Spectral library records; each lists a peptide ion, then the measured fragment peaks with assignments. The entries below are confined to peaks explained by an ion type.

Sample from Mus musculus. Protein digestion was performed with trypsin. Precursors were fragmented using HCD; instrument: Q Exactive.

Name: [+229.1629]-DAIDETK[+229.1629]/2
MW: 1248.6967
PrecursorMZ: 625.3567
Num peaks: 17
102.055 10 Imm-E
230.170 100 tag ion
345.197 59 b1
376.276 42 y1
388.239 20 a2
416.235 46 b2
477.324 36 y2
501.323 8 a3
529.319 22 b3
588.356 10 y3-H2O
606.367 46 y3
616.351 7 prec-H2O^2
644.345 62 b4
721.393 21 y4
745.393 7 a5
773.388 14 b5
905.513 22 y6
Reliability: 99%